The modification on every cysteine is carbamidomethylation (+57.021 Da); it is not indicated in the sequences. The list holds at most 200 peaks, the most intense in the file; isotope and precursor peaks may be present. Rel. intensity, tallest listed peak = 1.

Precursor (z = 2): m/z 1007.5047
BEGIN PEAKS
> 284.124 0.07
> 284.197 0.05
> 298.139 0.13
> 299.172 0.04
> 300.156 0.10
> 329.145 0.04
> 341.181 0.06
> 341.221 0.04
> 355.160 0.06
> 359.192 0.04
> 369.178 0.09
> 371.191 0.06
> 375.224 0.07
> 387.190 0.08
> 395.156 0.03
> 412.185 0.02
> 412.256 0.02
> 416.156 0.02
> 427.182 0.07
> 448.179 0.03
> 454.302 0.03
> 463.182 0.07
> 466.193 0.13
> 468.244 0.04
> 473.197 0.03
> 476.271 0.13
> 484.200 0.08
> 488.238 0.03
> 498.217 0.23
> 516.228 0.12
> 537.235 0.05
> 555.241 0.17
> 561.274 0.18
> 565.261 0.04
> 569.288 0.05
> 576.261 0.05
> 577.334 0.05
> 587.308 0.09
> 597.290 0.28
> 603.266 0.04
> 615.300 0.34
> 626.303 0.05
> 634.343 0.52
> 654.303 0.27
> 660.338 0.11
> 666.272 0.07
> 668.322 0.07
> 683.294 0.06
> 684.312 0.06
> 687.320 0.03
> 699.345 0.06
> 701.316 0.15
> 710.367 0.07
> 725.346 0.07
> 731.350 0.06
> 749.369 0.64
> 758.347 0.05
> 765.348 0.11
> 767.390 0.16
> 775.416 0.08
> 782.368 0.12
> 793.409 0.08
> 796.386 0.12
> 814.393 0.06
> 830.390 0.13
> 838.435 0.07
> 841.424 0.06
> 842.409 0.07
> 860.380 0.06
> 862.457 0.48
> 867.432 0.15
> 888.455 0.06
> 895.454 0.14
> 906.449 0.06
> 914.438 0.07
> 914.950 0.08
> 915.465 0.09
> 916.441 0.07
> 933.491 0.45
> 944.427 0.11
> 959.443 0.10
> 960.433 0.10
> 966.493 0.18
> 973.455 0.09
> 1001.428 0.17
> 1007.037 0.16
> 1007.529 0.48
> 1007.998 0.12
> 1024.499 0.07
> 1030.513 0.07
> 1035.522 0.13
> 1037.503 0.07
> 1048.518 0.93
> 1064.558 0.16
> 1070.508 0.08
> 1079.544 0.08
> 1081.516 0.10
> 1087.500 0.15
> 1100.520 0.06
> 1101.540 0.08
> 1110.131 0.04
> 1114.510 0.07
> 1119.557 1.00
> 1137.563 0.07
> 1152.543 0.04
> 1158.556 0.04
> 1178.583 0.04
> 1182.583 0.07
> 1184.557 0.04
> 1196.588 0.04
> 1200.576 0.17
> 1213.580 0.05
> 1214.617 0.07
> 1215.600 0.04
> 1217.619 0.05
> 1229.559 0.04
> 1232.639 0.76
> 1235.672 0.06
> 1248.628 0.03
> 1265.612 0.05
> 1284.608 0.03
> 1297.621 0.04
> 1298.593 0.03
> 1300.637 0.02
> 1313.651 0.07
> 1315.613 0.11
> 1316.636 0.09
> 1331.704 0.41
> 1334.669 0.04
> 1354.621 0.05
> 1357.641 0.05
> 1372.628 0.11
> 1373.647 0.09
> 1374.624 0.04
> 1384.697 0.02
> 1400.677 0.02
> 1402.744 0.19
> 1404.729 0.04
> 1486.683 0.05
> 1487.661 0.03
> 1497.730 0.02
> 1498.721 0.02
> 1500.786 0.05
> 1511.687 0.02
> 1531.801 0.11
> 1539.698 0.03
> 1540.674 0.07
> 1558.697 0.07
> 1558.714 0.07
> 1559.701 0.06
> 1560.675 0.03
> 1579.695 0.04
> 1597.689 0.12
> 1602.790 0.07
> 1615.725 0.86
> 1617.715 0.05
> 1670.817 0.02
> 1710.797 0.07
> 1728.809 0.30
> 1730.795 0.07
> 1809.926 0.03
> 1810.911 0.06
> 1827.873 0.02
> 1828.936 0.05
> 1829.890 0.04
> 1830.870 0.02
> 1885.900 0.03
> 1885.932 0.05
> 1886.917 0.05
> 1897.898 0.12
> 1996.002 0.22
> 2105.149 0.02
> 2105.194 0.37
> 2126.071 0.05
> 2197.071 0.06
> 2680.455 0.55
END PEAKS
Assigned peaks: y3 +DLK 375.224 | y4 +T 476.271 | y6 +GT 634.343 | y7 +D 749.369 | y8 +L 862.457 | y9 +A 933.491 | y10 +D 1048.518 | y11 +A 1119.557 | y12 +L 1232.639 | y13 +V 1331.704 | y14 +A 1402.744 | y15 +E 1531.801 | y18 +PEA 1828.936 | y19 +G 1885.932 | b4 412.185 | b7 +AEA 683.294 | b8 +V 782.368 | b9 +L 895.454 | b10 +A 966.493 | b11 +D 1081.516 | b12 +A 1152.543 | y10-H2O 1030.513 | y11-H2O 1101.540 | y12-H2O 1214.617 | y12-NH3 1215.600 | y16-NH3²⁺ 793.409 | y18-H2O 1810.911 | y18-NH3²⁺ 906.449 | b4-NH3 395.156 | b5-NH3 466.193 | b7-NH3 666.272 | b8-NH3 765.348 | internal GPE 284.124 | internal AVL 284.197 | internal PEA 298.139 | internal EAV 300.156 | internal GPEA 355.160 | internal AEAV 371.191 | internal LDGT 387.190 | internal PEAE 427.182 | internal PEAEA 498.217 | internal PEAEAV 597.290
Leading candidate: QGPEAEAVLADALDGTTDLK
Conf.: secure
Alternative assignments: none close
Modified residues: none; Calculated mass: 2012.9902 Da; Precursor mass error: +2.3 ppm; Cleavages seen: 15 of 19; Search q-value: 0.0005; Organism: Sordaria macrospora; Specificity: one end was not made by the enzyme

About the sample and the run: Source organism: Sordaria macrospora. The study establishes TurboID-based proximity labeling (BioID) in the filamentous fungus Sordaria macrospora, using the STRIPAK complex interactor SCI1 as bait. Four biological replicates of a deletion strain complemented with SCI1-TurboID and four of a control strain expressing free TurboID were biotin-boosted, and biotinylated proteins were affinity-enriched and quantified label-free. Experimental condition: material: mycelium; medium: Sordaria Westergaard's medium with 50 nM biotin and 40 mg/L arginine; time: 4 days growth; treatment: biotin boost 10 µM, 30 min; extract: biotin affinity purification (Strep-Tactin). Protein cleavage by trypsin. Recorded on Q Exactive HF. These are deconvoluted peaks, so an ion of higher charge, the precursor included, can appear at its 1+ m/z.